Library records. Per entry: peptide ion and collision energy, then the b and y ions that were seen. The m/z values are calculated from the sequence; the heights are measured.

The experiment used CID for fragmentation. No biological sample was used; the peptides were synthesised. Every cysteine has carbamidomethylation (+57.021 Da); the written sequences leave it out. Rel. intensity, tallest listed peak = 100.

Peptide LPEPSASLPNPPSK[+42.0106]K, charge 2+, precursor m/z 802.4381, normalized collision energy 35
-----
Mz 317.218 Int 3 "y2"
Mz 340.187 Int 15 "b3"
Mz 404.250 Int 2 "y3"
Mz 405.229 Int 2 "y7^2+"
Mz 437.239 Int 1 "b4"
Mz 501.303 Int 8 "y4"
Mz 524.271 Int 2 "b5"
Mz 540.806 Int 2 "y10^2+"
Mz 584.322 Int 1 "y11^2+"
Mz 595.309 Int 8 "b6"
Mz 598.356 Int 100 "y5"
Mz 632.848 Int 62 "y12^2+"
Mz 682.341 Int 10 "b7"
Mz 697.370 Int 5 "y13^2+"
Mz 712.399 Int 6 "y6"
Mz 729.385 Int 2 "b14^2+"
Mz 745.896 Int 31 "y14^2+"
Mz 795.425 Int 6 "b8"
Mz 809.452 Int 59 "y7"
Mz 892.477 Int 1 "b9"
Mz 922.536 Int 17 "y8"
Mz 1006.520 Int 42 "b10"
Mz 1009.568 Int 32 "y9"
Mz 1080.605 Int 10 "y10"
Mz 1103.573 Int 3 "b11"
Mz 1167.637 Int 7 "y11"
Mz 1264.690 Int 77 "y12"
Mz 1287.658 Int 2 "b13"
Mz 1393.732 Int 12 "y13"
Mz 1457.763 Int 4 "b14"
-----

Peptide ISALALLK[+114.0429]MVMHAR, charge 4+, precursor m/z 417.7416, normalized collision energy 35
-----
Mz 175.119 Int 2 "y1"
Mz 201.123 Int 9 "b2"
Mz 246.156 Int 1 "y2"
Mz 257.631 Int 1 "y4^2+"
Mz 272.160 Int 6 "b3"
Mz 307.166 Int 4 "y5^2+"
Mz 329.506 Int 11 "y7^3+"
Mz 367.200 Int 32 "y8^3+"
Mz 372.686 Int 13 "y6^2+"
Mz 383.215 Int 5 "y3"
Mz 385.245 Int 2 "b4"
Mz 404.895 Int 21 "y9^3+"
Mz 428.574 Int 5 "y10^3+"
Mz 456.282 Int 12 "b5"
Mz 466.269 Int 26 "y11^3+"
Mz 489.948 Int 57 "y12^3+"
Mz 493.755 Int 56 "y7^2+"
Mz 514.255 Int 4 "y4"
Mz 518.958 Int 100 "y13^3+"
Mz 550.297 Int 53 "y8^2+"
Mz 569.366 Int 10 "b6"
Mz 606.839 Int 26 "y9^2+"
Mz 613.324 Int 2 "y5"
Mz 642.357 Int 64 "y10^2+"
Mz 643.372 Int 10 "b11^2+"
Mz 698.899 Int 22 "y11^2+"
-----

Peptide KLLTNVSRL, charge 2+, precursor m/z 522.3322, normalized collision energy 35
-----
Mz 228.663 Int 2 "b4^2+"
Mz 242.186 Int 11 "b2"
Mz 285.684 Int 1 "b5^2+"
Mz 288.203 Int 3 "y2"
Mz 355.270 Int 7 "b3"
Mz 375.235 Int 13 "y3"
Mz 378.734 Int 1 "b7^2+"
Mz 401.743 Int 5 "y7^2+"
Mz 456.318 Int 72 "b4"
Mz 458.285 Int 4 "y8^2+"
Mz 474.303 Int 11 "y4"
Mz 570.361 Int 1 "b5"
Mz 588.346 Int 22 "y5"
Mz 669.429 Int 7 "b6"
Mz 689.394 Int 57 "y6"
Mz 756.461 Int 1 "b7"
Mz 802.478 Int 100 "y7"
Mz 912.562 Int 4 "b8"
Mz 915.562 Int 57 "y8"
-----